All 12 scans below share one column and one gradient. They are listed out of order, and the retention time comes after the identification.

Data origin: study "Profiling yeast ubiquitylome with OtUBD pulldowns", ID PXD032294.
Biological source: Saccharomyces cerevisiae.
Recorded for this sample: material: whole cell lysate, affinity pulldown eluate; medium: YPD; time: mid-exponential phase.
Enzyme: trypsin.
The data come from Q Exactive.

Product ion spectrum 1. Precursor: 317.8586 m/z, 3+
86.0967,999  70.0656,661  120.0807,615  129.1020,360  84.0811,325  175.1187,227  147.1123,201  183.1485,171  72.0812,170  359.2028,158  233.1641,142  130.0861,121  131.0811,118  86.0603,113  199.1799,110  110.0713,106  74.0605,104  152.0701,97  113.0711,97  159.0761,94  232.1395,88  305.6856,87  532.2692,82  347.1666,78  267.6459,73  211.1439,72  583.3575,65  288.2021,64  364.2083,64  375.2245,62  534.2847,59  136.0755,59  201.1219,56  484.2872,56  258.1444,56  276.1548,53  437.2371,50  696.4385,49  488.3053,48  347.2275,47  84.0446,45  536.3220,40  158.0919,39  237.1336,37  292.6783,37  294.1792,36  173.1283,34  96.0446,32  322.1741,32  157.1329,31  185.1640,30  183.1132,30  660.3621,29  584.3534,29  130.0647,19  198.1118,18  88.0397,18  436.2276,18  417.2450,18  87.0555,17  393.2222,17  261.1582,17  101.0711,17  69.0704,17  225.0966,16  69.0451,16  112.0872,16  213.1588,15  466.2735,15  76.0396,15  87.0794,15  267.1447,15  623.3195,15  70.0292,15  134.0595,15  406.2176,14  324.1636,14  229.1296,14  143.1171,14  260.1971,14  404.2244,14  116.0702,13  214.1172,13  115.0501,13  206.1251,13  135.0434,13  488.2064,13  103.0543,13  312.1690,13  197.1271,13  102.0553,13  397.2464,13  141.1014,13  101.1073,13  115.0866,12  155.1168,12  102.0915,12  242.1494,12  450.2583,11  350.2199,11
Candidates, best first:
1. GTPLVHSLK (very high)
Fragment matches: 86.0967 -> immonium L/I | 70.0656 -> immonium P | 129.1020 -> y1-18 | 84.0811 -> immonium K-17 | 147.1123 -> y1 | 72.0812 -> immonium V | 130.0861 -> y1-17 | 131.0811 -> a2 | 110.0713 -> immonium H | 74.0605 -> y1^2+ | 159.0761 -> b2 | 583.3575 -> y5 | 484.2872 -> y4 | 696.4385 -> y6 | 347.2275 -> y3 | 466.2735 -> y4-18 | 324.1636 -> internal VHS | 260.1971 -> y2 | 397.2464 -> y7^2+ | 101.1073 -> immonium K | 350.2199 -> internal LVH
Recorded at 52.4 min

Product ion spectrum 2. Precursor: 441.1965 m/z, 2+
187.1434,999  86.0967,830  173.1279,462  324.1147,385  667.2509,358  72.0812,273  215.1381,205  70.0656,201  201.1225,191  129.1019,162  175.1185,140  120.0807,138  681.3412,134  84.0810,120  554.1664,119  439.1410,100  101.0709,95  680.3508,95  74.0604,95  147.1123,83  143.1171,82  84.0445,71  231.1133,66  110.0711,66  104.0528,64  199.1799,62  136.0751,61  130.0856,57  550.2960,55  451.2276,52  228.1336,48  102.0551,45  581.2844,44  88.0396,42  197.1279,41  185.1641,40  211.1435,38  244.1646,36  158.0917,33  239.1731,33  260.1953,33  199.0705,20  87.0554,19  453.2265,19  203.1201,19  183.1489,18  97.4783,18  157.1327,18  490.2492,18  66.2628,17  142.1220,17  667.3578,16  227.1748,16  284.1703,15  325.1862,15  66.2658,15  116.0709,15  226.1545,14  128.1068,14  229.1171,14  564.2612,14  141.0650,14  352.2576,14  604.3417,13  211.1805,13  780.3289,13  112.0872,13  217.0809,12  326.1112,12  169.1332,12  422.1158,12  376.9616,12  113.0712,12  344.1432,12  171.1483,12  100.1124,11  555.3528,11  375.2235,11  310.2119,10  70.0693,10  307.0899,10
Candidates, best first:
1. TLLDDC(+45.99)R (very high)
Fragment matches: 187.1434 -> a2 | 86.0967 -> immonium L/I | 324.1147 -> y2 | 667.2509 -> y5 | 215.1381 -> b2 | 201.1225 -> internal LD-28 | 175.1185 -> y1 | 554.1664 -> y4 | 439.1410 -> y3 | 74.0604 -> a1 | 199.1799 -> internal LL-28 | 88.0396 -> immonium D | 197.1279 -> b2-18 | 158.0917 -> y1-17 | 227.1748 -> internal LL | 229.1171 -> internal LD | 780.3289 -> y6 | 112.0872 -> immonium R-17 | 422.1158 -> y3-17 | 344.1432 -> internal LDD | 310.2119 -> b3-18 | 307.0899 -> y2-17
Recorded at 96.3 min

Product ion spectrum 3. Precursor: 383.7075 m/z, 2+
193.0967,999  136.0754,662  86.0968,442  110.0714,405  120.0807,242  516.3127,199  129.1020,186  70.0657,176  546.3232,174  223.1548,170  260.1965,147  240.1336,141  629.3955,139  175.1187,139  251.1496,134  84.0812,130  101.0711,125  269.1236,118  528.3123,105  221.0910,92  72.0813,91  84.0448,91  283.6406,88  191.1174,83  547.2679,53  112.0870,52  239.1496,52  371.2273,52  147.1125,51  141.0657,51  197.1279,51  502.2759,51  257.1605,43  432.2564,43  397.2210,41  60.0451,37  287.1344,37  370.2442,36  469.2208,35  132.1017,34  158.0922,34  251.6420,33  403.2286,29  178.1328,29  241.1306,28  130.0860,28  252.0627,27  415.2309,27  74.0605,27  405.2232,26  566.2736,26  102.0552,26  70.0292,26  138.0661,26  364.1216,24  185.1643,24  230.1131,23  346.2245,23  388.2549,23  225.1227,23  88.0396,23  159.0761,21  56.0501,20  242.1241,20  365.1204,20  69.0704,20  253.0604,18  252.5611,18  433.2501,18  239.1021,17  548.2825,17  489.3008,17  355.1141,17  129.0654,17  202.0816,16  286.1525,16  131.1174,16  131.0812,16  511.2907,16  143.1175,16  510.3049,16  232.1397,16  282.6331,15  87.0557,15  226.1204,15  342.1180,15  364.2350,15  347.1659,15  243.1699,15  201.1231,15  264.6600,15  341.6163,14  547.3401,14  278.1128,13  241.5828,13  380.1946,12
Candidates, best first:
1. GYGTQKI (very high)
Fragment matches: 193.0967 -> a2 | 136.0754 -> immonium Y | 86.0968 -> immonium L/I | 546.3232 -> y5 | 260.1965 -> y2 | 84.0812 -> immonium K-17 | 101.0711 -> immonium Q | 269.1236 -> internal GTQ-18 | 528.3123 -> y5-18 | 221.0910 -> b2 | 84.0448 -> immonium Q-17 | 371.2273 -> y3-17 | 287.1344 -> internal GTQ | 370.2442 -> y3-18 | 132.1017 -> y1 | 415.2309 -> internal GTQK | 74.0605 -> immonium T | 388.2549 -> y3 | 489.3008 -> y4 | 243.1699 -> y2-17 | 264.6600 -> y5-18^2+ | 278.1128 -> b3
Recorded at 41.5 min

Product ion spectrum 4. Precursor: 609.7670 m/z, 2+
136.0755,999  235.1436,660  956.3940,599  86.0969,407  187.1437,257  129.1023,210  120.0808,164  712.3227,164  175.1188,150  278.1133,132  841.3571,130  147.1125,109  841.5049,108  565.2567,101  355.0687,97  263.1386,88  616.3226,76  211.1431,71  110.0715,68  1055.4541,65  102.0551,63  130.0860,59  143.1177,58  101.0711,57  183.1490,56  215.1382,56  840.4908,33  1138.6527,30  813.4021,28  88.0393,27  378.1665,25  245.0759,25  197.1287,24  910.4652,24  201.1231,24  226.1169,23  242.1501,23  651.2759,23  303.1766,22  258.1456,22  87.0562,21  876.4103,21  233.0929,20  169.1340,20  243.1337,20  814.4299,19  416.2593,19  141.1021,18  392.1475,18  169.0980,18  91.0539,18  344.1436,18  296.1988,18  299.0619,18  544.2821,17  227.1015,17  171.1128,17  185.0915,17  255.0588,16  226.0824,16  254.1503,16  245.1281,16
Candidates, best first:
1. YVDEFC(+45.99)LQR (very high)
Fragment matches: 136.0755 -> immonium Y | 235.1436 -> a2 | 956.3940 -> y7 | 86.0969 -> immonium L/I | 120.0808 -> immonium F | 712.3227 -> y5 | 175.1188 -> y1 | 841.3571 -> y6 | 565.2567 -> y4 | 263.1386 -> b2 | 1055.4541 -> y8 | 102.0551 -> immonium E | 101.0711 -> immonium Q | 88.0393 -> immonium D | 378.1665 -> b3 | 245.0759 -> internal DE | 242.1501 -> internal LQ | 303.1766 -> y2 | 416.2593 -> y3 | 344.1436 -> internal VDE | 245.1281 -> b2-18
Recorded at 111.2 min

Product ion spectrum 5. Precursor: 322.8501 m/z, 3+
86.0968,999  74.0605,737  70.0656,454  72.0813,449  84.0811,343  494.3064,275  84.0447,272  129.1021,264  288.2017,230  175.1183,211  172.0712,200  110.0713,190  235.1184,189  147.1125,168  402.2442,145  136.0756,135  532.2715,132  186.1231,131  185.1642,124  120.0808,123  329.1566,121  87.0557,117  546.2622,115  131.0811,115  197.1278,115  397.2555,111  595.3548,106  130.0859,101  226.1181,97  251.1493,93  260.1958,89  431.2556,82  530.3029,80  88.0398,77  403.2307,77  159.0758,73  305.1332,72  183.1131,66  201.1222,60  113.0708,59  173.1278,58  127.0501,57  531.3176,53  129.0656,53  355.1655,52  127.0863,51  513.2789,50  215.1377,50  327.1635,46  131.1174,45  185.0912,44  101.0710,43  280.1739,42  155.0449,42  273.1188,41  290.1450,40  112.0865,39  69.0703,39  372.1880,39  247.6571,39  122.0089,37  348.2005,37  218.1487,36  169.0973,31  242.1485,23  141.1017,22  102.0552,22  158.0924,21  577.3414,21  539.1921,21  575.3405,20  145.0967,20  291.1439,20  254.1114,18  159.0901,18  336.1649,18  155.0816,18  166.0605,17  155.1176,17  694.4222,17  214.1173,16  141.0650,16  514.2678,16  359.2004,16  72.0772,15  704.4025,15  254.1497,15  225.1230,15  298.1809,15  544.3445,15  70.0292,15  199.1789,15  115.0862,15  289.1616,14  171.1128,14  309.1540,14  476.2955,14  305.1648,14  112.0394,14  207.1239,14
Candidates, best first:
1. TGNVTPHLK (very high)
Fragment matches: 86.0968 -> immonium L/I | 74.0605 -> y1^2+ | 70.0656 -> immonium P | 72.0813 -> immonium V | 84.0811 -> immonium K-17 | 494.3064 -> y4 | 129.1021 -> y1-18 | 172.0712 -> internal GN | 110.0713 -> immonium H | 235.1184 -> internal PH | 147.1125 -> y1 | 186.1231 -> internal NV-28 | 87.0557 -> immonium N | 131.0811 -> a2 | 397.2555 -> y3 | 595.3548 -> y5 | 130.0859 -> y1-17 | 251.1493 -> internal HL | 260.1958 -> y2 | 159.0758 -> b2 | 183.1131 -> internal VT-18 | 201.1222 -> internal VT | 173.1278 -> internal VT-28 | 273.1188 -> b3 | 372.1880 -> b4 | 247.6571 -> y4^2+ | 348.2005 -> internal PHL | 577.3414 -> y5-18 | 336.1649 -> internal TPH | 694.4222 -> y6 | 214.1173 -> internal NV | 141.0650 -> b2-18 | 298.1809 -> y5^2+ | 476.2955 -> y4-18 | 207.1239 -> internal PH-28
Recorded at 37.5 min

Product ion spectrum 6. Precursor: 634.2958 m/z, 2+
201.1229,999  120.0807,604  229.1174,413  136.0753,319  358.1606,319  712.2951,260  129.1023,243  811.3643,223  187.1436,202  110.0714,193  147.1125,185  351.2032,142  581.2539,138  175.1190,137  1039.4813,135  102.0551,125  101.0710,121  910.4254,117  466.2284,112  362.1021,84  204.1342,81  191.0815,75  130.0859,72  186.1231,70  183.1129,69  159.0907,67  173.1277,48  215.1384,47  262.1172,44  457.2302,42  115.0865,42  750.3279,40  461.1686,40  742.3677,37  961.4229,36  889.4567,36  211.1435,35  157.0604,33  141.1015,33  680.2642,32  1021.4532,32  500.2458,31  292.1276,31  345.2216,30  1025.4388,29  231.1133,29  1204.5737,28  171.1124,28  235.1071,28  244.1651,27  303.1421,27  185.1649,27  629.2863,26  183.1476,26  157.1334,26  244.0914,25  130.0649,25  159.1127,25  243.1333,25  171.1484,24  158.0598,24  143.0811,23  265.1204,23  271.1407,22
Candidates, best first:
1. DIEVVMDDFGK (very high)
Fragment matches: 201.1229 -> a2 | 120.0807 -> immonium F | 229.1174 -> b2 | 358.1606 -> b3 | 712.2951 -> y6 | 129.1023 -> y1-18 | 811.3643 -> y7 | 147.1125 -> y1 | 351.2032 -> y3 | 581.2539 -> y5 | 1039.4813 -> y9 | 102.0551 -> immonium E | 910.4254 -> y8 | 466.2284 -> y4 | 362.1021 -> internal MDD | 204.1342 -> y2 | 130.0859 -> y1-17 | 186.1231 -> y2-18 | 215.1384 -> internal IE-28 | 457.2302 -> b4 | 461.1686 -> internal VMDD | 1021.4532 -> y9-18 | 243.1333 -> internal IE
Recorded at 125.0 min

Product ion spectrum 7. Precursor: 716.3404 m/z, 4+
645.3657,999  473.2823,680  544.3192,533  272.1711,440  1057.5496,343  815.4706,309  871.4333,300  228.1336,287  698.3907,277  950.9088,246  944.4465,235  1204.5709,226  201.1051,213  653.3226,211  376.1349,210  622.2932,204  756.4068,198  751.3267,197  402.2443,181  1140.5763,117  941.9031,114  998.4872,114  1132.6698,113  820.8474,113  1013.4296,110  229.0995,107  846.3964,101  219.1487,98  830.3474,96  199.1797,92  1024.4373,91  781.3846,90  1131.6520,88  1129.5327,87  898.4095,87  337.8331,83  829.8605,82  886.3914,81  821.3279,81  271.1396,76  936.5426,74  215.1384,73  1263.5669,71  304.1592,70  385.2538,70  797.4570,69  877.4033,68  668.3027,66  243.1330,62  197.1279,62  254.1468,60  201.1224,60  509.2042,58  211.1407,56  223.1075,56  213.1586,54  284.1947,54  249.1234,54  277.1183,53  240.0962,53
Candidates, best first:
1. EQNHIEFDKDDADTLEFVATAANIR (very high)
Fragment matches: 645.3657 -> y6 | 473.2823 -> y4 | 544.3192 -> y5 | 815.4706 -> y8 | 228.1336 -> internal NI | 698.3907 -> y7-18 | 950.9088 -> b16^2+ | 622.2932 -> b5 | 751.3267 -> b6 | 402.2443 -> y3 | 941.9031 -> b16-18^2+ | 820.8474 -> b14-18^2+ | 1013.4296 -> b8 | 1024.4373 -> b17^2+ | 898.4095 -> b7 | 886.3914 -> b15^2+ | 821.3279 -> b14-17^2+ | 215.1384 -> internal TL | 797.4570 -> y8-18 | 243.1330 -> internal IE | 197.1279 -> internal TL-18 | 509.2042 -> b4 | 249.1234 -> internal EF-28 | 277.1183 -> internal EF | 240.0962 -> b2-18
Recorded at 143.2 min

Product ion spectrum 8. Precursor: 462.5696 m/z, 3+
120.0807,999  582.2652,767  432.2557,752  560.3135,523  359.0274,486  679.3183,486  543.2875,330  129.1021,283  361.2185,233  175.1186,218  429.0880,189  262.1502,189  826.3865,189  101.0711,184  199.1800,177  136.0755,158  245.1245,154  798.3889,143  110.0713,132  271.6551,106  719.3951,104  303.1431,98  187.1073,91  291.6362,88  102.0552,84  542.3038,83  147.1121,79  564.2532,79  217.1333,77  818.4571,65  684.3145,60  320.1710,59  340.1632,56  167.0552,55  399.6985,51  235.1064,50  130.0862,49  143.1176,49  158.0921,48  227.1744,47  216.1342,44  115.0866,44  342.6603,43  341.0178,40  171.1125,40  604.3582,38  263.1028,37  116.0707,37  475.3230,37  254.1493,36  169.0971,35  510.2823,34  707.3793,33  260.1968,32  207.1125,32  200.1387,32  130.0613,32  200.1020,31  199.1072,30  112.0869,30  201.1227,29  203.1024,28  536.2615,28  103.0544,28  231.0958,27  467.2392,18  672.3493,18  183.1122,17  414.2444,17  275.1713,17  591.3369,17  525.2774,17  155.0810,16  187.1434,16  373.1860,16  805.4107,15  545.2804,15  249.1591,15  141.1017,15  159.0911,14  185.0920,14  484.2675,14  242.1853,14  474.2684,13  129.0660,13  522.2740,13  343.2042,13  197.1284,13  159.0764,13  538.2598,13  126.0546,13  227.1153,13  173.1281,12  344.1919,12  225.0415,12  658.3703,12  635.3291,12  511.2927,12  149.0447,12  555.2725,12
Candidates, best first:
1. YRFDPFQAVSR (very high)
Fragment matches: 120.0807 -> immonium F | 582.2652 -> b4 | 432.2557 -> y4 | 560.3135 -> y5 | 679.3183 -> b5 | 543.2875 -> y5-17 | 361.2185 -> y3 | 175.1186 -> y1 | 262.1502 -> y2 | 826.3865 -> b6 | 101.0711 -> immonium Q | 136.0755 -> immonium Y | 245.1245 -> y2-17 | 798.3889 -> a6 | 271.6551 -> y5-18^2+ | 303.1431 -> b2-17 | 187.1073 -> internal VS | 291.6362 -> b4^2+ | 542.3038 -> y5-18 | 564.2532 -> b4-18 | 320.1710 -> b2 | 340.1632 -> b5^2+ | 235.1064 -> internal FD-28 | 143.1176 -> internal AV-28 | 158.0921 -> y1-17 | 171.1125 -> internal AV | 263.1028 -> internal FD | 169.0971 -> internal VS-18 | 707.3793 -> y6 | 200.1020 -> internal QA | 112.0869 -> immonium R-17 | 467.2392 -> b3 | 414.2444 -> y4-18 | 373.1860 -> internal PFQ | 343.2042 -> y3-18 | 344.1919 -> y3-17
Recorded at 113.1 min

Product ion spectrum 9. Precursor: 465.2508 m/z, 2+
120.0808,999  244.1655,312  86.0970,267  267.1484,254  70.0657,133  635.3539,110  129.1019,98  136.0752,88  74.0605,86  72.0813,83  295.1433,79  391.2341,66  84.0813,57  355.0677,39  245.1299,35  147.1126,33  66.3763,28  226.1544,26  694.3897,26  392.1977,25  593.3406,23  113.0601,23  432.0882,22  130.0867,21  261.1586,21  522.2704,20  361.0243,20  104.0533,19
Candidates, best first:
1. FFLMFPK (very high)
Fragment matches: 120.0808 -> immonium F | 244.1655 -> y2 | 86.0970 -> immonium L/I | 267.1484 -> a2 | 70.0657 -> immonium P | 635.3539 -> y5 | 129.1019 -> y1-18 | 295.1433 -> b2 | 391.2341 -> y3 | 84.0813 -> immonium K-17 | 245.1299 -> internal LM | 147.1126 -> y1 | 226.1544 -> y2-18 | 392.1977 -> internal FLM | 130.0867 -> y1-17 | 261.1586 -> internal FL | 522.2704 -> y4 | 104.0533 -> immonium M
Recorded at 149.2 min

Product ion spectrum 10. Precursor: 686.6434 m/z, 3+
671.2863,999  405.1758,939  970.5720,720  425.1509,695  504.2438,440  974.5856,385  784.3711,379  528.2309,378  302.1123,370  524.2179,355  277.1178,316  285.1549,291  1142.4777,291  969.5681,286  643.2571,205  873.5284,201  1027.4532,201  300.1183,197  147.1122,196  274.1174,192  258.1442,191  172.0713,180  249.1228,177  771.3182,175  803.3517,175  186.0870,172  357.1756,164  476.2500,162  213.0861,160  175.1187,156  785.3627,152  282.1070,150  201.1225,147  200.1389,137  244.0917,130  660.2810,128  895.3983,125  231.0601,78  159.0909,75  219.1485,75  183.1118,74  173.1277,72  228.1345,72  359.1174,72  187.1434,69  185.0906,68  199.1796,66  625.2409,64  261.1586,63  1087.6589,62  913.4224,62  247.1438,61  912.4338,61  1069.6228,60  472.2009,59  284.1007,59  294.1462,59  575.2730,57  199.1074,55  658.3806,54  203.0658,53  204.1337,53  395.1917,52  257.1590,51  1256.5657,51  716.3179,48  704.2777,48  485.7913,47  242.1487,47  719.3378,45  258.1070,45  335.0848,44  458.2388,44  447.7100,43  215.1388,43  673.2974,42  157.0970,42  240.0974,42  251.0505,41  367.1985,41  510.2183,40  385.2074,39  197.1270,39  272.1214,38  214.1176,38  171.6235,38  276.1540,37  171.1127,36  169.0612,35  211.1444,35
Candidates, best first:
1. FEQVPDSLDDQIFVC(+45.99)EK (very high)
Fragment matches: 671.2863 -> y5 | 405.1758 -> b3 | 425.1509 -> y3 | 504.2438 -> b4 | 784.3711 -> y6 | 528.2309 -> internal PDSLD | 524.2179 -> y4 | 277.1178 -> b2 | 1142.4777 -> y9 | 643.2571 -> internal PDSLDD | 1027.4532 -> y8 | 300.1183 -> internal PDS | 147.1122 -> y1 | 258.1442 -> y2-18 | 249.1228 -> a2 | 803.3517 -> b7 | 357.1756 -> internal EQV | 476.2500 -> a4 | 213.0861 -> internal PD | 282.1070 -> internal PDS-18 | 201.1225 -> internal SL | 200.1389 -> internal QV-28 | 244.0917 -> internal DQ | 895.3983 -> y7-17 | 231.0601 -> internal DD | 219.1485 -> internal FV-28 | 183.1118 -> internal SL-18 | 173.1277 -> internal SL-28 | 228.1345 -> internal QV | 359.1174 -> internal DDQ | 185.0906 -> internal PD-28 | 261.1586 -> internal IF | 247.1438 -> internal FV | 912.4338 -> y7 | 472.2009 -> internal LDDQ | 203.0658 -> internal DS | 716.3179 -> b6 | 242.1487 -> internal QI | 258.1070 -> internal EQ | 447.7100 -> y7-18^2+ | 240.0974 -> internal EQ-18 | 197.1270 -> internal VP | 276.1540 -> y2
Recorded at 150.5 min

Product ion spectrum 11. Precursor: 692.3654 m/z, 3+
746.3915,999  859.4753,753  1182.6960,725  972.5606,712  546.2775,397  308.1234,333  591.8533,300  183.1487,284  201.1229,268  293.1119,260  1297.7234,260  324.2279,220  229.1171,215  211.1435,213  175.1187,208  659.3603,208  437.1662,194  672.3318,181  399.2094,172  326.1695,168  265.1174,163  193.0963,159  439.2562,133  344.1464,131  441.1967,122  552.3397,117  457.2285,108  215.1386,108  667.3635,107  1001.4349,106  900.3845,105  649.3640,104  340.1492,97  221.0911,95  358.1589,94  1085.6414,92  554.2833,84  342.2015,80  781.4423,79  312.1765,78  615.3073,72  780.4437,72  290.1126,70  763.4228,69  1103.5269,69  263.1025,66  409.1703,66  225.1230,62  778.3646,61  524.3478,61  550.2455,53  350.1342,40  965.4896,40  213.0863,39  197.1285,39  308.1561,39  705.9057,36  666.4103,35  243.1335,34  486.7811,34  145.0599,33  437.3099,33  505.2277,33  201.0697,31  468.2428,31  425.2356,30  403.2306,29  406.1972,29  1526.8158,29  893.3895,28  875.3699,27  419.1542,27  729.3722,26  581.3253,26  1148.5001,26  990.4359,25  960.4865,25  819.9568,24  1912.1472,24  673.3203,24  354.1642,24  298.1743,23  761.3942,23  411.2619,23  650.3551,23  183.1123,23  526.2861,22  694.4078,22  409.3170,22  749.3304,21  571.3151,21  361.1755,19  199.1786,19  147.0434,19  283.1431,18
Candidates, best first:
1. SGYELDIDPILLSIFSHR (very high)
Fragment matches: 746.3915 -> y6 | 859.4753 -> y7 | 1182.6960 -> y10 | 972.5606 -> y8 | 546.2775 -> y4 | 308.1234 -> b3 | 591.8533 -> y10^2+ | 183.1487 -> internal PI-28 | 201.1229 -> internal LS | 293.1119 -> internal YE | 1297.7234 -> y11 | 324.2279 -> internal PIL | 229.1171 -> internal LD | 211.1435 -> internal PI | 175.1187 -> y1 | 659.3603 -> y5 | 437.1662 -> b4 | 399.2094 -> y3 | 326.1695 -> internal IDP | 265.1174 -> internal YE-28 | 193.0963 -> internal GY-28 | 439.2562 -> internal IDPI | 344.1464 -> internal DID | 441.1967 -> internal DIDP | 457.2285 -> internal LDID | 215.1386 -> internal EL-28 | 649.3640 -> y11^2+ | 340.1492 -> internal ELD-18 | 221.0911 -> internal GY | 358.1589 -> internal ELD | 1085.6414 -> y9 | 342.2015 -> internal LDI | 312.1765 -> y2 | 290.1126 -> b3-18 | 763.4228 -> y13^2+ | 1103.5269 -> b10 | 409.1703 -> a4 | 225.1230 -> internal EL-18 | 778.3646 -> b7 | 550.2455 -> b5 | 350.1342 -> internal GYE | 213.0863 -> internal DP | 705.9057 -> y12^2+ | 243.1335 -> internal EL | 486.7811 -> y8^2+ | 145.0599 -> b2 | 437.3099 -> internal PILL | 406.1972 -> internal YEL | 893.3895 -> b8 | 875.3699 -> b8-18 | 419.1542 -> b4-18 | 729.3722 -> y6-17 | 990.4359 -> b9 | 819.9568 -> y14^2+ | 183.1123 -> internal LS-18
Recorded at 167.0 min

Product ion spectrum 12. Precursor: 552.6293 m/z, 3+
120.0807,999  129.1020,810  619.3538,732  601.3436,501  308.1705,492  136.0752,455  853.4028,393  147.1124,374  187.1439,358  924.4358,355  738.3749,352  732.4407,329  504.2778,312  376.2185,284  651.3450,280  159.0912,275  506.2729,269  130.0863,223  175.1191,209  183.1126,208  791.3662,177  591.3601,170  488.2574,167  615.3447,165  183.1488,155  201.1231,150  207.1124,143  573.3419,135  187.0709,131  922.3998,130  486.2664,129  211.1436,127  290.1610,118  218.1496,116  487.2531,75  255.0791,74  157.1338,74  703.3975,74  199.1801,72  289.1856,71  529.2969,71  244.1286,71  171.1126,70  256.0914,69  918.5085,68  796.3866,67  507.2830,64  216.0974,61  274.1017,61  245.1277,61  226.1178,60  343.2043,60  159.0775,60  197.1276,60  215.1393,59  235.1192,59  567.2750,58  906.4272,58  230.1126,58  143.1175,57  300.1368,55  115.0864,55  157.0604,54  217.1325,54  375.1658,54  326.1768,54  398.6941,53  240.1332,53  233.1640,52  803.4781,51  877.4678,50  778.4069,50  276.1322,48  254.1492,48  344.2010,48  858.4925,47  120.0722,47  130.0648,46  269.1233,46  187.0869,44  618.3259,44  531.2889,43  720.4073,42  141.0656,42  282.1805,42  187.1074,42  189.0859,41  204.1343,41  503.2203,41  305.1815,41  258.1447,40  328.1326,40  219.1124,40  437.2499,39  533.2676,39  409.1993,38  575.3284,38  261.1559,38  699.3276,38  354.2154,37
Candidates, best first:
1. GIHPTIIADSFQSAAK (very high)
Fragment matches: 120.0807 -> immonium F | 129.1020 -> y1-18 | 619.3538 -> b6 | 601.3436 -> b6-18 | 308.1705 -> b3 | 853.4028 -> y8 | 147.1124 -> y1 | 187.1439 -> internal TI-28 | 924.4358 -> y9 | 738.3749 -> y7 | 732.4407 -> b7 | 504.2778 -> y5 | 376.2185 -> y4 | 651.3450 -> y6 | 506.2729 -> b5 | 130.0863 -> y1-17 | 591.3601 -> a6 | 488.2574 -> b5-18 | 201.1231 -> y2-17 | 187.0709 -> internal AD | 486.2664 -> y5-18 | 290.1610 -> b3-18 | 218.1496 -> y2 | 487.2531 -> y5-17 | 289.1856 -> y3 | 244.1286 -> y5-17^2+ | 171.1126 -> b2 | 256.0914 -> internal ADS-18 | 918.5085 -> b9 | 216.0974 -> internal QS | 274.1017 -> internal ADS | 159.0775 -> internal SA | 197.1276 -> internal TI-18 | 215.1393 -> internal TI | 235.1192 -> internal HP | 906.4272 -> y9-18 | 230.1126 -> internal SAA | 143.1175 -> a2 | 326.1768 -> y6^2+ | 803.4781 -> b8 | 276.1322 -> internal FQ | 141.0656 -> internal SA-18
Recorded at 100.7 min